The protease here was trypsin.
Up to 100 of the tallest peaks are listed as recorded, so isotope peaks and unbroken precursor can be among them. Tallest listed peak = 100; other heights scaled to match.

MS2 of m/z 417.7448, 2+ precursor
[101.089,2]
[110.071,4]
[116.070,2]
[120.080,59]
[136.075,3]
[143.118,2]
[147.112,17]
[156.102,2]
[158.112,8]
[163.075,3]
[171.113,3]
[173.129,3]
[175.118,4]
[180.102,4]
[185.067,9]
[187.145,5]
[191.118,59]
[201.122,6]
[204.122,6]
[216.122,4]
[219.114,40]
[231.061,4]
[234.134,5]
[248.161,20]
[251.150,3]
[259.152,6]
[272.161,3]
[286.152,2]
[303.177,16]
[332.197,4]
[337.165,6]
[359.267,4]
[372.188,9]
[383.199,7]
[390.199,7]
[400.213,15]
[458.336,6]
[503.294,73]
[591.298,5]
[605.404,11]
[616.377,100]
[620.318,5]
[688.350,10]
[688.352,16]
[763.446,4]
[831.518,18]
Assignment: AFLSLGAR (98%)
Modified residues: none; Formula: C38H63N11O10; Monoisotopic mass: 833.4759 Da; Error: -1.1 ppm; Intensity explained: 62%; Backbone bonds with an ion: 5 of 7; Observed mass: 833.475 Da; Specificity: one end was not made by the enzyme; Residues whose order the peaks leave open: S4-L5, G6-A7
Peak assignments: 120.080 is immonium F | 143.118 is internal LG-CO | 171.113 is internal LG | 173.129 is internal LS-CO | 175.118 is y1+ | 191.118 is a2+ | 201.122 is internal LS | 219.114 is b2+ | 286.152 is y3-NH3+ | 303.177 is y3+ | 332.197 is b3+ | 503.294 is y5+ | 616.377 is y6+ | 763.446 is y7+